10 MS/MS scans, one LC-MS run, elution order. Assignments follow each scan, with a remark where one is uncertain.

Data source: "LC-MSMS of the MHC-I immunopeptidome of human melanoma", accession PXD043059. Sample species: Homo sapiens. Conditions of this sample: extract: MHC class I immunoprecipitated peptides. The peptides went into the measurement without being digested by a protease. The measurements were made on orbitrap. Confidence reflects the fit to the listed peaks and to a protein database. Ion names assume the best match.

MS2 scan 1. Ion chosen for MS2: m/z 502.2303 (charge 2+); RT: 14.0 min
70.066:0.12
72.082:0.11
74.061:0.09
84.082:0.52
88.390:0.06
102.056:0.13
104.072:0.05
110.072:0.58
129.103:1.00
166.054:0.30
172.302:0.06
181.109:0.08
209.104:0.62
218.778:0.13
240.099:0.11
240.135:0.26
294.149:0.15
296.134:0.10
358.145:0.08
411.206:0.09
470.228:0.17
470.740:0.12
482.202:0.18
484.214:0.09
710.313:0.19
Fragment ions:
ion	m/z
y1	166.05
y2	294.15
b2	209.10
b3	296.13
b5	482.20
b7	710.31
a2	181.11
immonium V	72.08
immonium K-17	84.08
immonium E	102.06
immonium H	110.07
Candidate sequences:
1. HASADVEKM(+15.99): 99%
Theoretical neutral mass: 1002.4440 Da

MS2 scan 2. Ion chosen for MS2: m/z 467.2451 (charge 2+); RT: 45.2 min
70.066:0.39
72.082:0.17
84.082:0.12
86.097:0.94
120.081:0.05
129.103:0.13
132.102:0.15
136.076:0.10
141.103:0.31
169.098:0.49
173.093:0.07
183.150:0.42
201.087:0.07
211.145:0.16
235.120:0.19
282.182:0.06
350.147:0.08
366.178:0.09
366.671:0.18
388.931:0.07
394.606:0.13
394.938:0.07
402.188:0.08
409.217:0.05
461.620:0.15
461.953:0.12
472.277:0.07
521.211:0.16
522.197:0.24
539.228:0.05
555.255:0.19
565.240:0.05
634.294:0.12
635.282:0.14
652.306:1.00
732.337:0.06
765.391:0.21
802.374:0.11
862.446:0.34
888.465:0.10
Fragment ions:
ion	m/z
y1	132.10
y5	555.26
y6	652.31
y7	765.39
y8	862.45
b2	169.10
b3	282.18
y6-18	634.29
y6-17	635.28
a2	141.10
int. PI-28	183.15
int. PI	211.15
int. PH	235.12
int. PHD	350.15
int. PHDGN	521.21
immonium P	70.07
immonium L/I	86.10
Candidate sequences:
1. APIPHDGNL: 95%
Theoretical neutral mass: 932.4716 Da

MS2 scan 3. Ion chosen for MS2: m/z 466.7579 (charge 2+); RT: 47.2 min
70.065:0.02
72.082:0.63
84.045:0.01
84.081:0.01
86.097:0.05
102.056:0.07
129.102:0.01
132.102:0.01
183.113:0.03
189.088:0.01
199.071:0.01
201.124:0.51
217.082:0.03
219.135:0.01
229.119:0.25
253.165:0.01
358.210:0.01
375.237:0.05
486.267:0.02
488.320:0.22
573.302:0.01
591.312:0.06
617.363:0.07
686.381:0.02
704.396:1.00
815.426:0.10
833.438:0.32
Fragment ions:
ion	m/z
y1	132.10
y2	219.14
y3	375.24
y4	488.32
y5	617.36
y6	704.40
y7	833.44
b2	229.12
y3-17	358.21
y6-18	686.38
y7-18	815.43
a2	201.12
int. ES-28	189.09
int. ES-18	199.07
int. ES	217.08
int. SELR	486.27
immonium V	72.08
immonium E-18	84.05
immonium L/I	86.10
immonium E	102.06
Candidate sequences:
1. VESELRSI: 90%
2. VELSESRL: 5%
Theoretical neutral mass: 931.4975 Da

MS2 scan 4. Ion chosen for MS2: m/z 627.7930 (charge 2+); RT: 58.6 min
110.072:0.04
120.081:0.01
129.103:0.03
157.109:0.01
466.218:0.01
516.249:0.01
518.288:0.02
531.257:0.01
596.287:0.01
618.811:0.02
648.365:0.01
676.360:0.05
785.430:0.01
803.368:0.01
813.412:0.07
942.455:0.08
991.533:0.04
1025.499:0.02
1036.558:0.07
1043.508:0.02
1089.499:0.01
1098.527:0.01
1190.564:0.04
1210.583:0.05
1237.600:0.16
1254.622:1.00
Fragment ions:
ion	m/z
b5	676.36
b6	813.41
b7	942.46
b8	1089.50
b8-64	1025.50
a5	648.37
immonium H	110.07
immonium F	120.08
Candidate sequences:
1. RQFPFHEM(+15.99)F: 90%
Theoretical neutral mass: 1253.5652 Da

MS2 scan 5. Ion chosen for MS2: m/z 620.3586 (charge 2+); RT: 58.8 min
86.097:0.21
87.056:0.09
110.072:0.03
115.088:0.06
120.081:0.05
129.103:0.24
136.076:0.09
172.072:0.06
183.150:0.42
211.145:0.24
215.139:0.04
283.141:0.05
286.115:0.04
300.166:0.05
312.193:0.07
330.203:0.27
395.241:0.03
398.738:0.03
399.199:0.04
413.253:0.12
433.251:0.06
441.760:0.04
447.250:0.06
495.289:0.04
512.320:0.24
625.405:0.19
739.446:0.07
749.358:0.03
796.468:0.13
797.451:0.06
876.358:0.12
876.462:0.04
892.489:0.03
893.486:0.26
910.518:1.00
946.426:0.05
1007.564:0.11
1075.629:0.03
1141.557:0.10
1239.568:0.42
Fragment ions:
ion	m/z
y3	330.20
b2	172.07
b3	300.17
b4	413.25
b5	512.32
b6	625.41
b7	739.45
b8	796.47
b8^2	398.74
b9	910.52
b10	1007.56
y2-18	215.14
y3-18	312.19
b3-17	283.14
b4-18	395.24
b5-17	495.29
b9-17	893.49
b9-17^2	447.25
a1	87.06
int. PI-28	183.15
int. PI	211.15
int. NGN	286.12
int. INGN	399.20
immonium L/I	86.10
Candidate sequences:
1. NGKLVINGNPIT: 99%
Theoretical neutral mass: 1238.6983 Da

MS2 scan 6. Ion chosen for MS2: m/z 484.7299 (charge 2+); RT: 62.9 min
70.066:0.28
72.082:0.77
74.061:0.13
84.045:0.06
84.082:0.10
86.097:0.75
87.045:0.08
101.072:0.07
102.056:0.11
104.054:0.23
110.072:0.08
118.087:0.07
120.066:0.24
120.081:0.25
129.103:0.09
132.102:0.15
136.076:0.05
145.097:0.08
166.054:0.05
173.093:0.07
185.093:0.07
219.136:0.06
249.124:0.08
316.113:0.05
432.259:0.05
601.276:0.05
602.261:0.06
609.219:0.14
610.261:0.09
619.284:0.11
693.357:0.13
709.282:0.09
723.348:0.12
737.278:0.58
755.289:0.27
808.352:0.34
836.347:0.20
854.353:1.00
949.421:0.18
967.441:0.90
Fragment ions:
ion	m/z
y1	120.07
y2	219.14
b2	173.09
b6	619.28
y1-18	102.06
b6-18	601.28
b6-17	602.26
a1	74.06
a2	145.10
immonium V	72.08
immonium Q-17	84.05
immonium Q	101.07
immonium M	104.05
immonium F	120.08
Candidate sequences:
1. TANGFQMVT: 80%

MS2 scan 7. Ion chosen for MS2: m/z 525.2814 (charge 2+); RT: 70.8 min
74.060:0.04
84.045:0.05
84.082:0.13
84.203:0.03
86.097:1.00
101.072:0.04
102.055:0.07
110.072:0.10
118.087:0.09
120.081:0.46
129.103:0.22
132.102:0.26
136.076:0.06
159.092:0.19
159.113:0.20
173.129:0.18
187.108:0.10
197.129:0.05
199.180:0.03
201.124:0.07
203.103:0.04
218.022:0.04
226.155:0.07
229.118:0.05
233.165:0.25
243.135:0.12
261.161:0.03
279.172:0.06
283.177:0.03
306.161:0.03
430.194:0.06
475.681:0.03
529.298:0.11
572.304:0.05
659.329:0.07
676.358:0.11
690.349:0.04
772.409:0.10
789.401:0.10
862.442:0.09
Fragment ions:
ion	m/z
y1	132.10
b5	430.19
b7	690.35
a1	74.06
immonium L/I	86.10
immonium F	120.08
Candidate sequences:
1. TAADAFLDLI: 35%
2. TGAAELDLIF: 15%

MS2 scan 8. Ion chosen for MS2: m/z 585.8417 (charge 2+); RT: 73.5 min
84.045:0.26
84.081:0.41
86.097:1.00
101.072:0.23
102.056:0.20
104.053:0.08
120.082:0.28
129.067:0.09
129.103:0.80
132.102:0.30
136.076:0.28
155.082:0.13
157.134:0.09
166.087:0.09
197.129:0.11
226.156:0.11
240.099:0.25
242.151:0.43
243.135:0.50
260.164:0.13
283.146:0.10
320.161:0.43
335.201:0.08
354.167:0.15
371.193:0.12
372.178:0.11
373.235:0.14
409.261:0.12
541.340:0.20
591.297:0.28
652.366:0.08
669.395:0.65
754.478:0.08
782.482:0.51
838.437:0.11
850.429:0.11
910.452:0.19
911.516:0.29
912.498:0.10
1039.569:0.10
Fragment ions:
ion	m/z
y1	132.10
y2	260.16
b5	541.34
b6	669.40
b6^2	335.20
b7	782.48
b8	911.52
b9	1039.57
y2-18	242.15
y2-17	243.14
y3-18	371.19
y3-17	372.18
b6-17	652.37
immonium E-18	84.05
immonium K-17	84.08
immonium L/I	86.10
immonium Q	101.07
immonium E	102.06
Candidate sequences:
1. KLADIQIEQL: 95%
Theoretical neutral mass: 1169.6656 Da

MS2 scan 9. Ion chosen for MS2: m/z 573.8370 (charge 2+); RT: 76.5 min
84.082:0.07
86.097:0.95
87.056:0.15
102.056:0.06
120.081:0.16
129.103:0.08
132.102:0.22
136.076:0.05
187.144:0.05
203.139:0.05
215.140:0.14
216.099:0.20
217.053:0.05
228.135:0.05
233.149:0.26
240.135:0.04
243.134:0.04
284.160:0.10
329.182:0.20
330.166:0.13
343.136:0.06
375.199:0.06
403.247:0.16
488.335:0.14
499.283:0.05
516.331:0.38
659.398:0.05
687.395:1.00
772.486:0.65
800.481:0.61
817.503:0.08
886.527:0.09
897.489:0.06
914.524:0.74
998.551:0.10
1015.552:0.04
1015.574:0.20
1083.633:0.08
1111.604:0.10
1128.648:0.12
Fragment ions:
ion	m/z
y1	132.10
y2	233.15
b3	403.25
b4	516.33
b6	687.40
b7	800.48
b8	914.52
b9	1015.57
y2-18	215.14
y3-18	329.18
y3-17	330.17
b8-17	897.49
b9-17	998.55
b9-18^2	499.28
a4	488.34
a6	659.40
a7	772.49
a8	886.53
int. NT	216.10
int. NL	228.14
immonium L/I	86.10
immonium N	87.06
immonium F	120.08
Candidate sequences:
1. RVFIGNLNTL: 98%
Theoretical neutral mass: 1145.6557 Da

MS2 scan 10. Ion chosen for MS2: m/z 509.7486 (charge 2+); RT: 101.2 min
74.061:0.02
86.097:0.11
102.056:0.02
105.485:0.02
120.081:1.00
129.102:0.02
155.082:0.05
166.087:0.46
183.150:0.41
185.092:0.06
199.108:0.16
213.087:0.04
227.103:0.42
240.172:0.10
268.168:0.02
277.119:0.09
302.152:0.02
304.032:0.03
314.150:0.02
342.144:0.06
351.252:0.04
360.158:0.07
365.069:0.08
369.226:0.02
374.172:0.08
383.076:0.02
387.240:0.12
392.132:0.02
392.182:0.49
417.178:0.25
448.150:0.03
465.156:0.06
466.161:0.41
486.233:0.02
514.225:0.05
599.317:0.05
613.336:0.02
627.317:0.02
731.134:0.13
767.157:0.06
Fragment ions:
ion	m/z
y1	166.09
y3	392.18
b2	213.09
b3	360.16
b4	417.18
b5	514.23
b6	627.32
y2-18	277.12
y3-18	374.17
b3-18	342.14
a2	185.09
a5	486.23
a6	599.32
int. GP	155.08
int. PE-28	199.11
int. PE	227.10
int. GPI	268.17
int. FGP	302.15
immonium T	74.06
immonium L/I	86.10
immonium E	102.06
immonium F	120.08
Candidate sequences:
1. (-17.03)-QTFGPIPEF: 99%
Theoretical neutral mass: 1017.4807 Da